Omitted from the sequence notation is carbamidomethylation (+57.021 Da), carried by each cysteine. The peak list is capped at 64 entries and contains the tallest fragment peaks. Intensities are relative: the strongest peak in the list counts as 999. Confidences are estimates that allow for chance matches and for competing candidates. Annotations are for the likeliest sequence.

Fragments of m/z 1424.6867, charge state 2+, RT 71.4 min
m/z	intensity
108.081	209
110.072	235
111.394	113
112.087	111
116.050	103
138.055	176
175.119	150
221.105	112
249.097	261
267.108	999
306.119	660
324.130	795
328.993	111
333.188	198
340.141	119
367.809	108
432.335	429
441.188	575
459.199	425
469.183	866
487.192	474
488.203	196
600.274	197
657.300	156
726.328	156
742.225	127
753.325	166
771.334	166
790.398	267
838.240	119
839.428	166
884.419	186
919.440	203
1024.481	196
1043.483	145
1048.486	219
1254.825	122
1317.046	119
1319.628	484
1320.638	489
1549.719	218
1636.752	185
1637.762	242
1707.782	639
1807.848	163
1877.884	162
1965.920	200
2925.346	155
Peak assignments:
- y1, 175.12
- y3, 333.19
- y7, 790.40
- y8, 919.44
- y9, 1048.49
- y12, 1319.63
- y14, 1549.72
- y15, 1636.75
- y16, 1707.78
- y18, 1877.88
- b2, 267.11
- b3, 324.13
- b4, 487.19
- b5, 600.27
- b6, 657.30
- b7, 771.33
- b8, 884.42
- b2-H2O, 249.10
- b3-H2O, 306.12
- b4-H2O, 469.18
- b7-H2O, 753.33
- b10-H2O, 1024.48
- immonium H, 110.07
- immonium R-NH3, 112.09
- y12 isotope, 1320.64
- y15 isotope, 1637.76
Top candidate: EHGYLGNLSAVASTEGTIEETLNEASR - firm
Chemical formula: C119H190N34O47 | Calculated mass: 2847.3523 Da | Stretches of unproven order: E1-H2, A10-V11, T14-E15, G16-I18, T21-E24, A25-S26

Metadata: organism=Mus musculus. Conditions of this sample: strain: C57BL/6J; material: hippocampus; time: 7 days after status epilepticus induction. Proteolytic enzyme: trypsin. Acquisition was done on Q Exactive.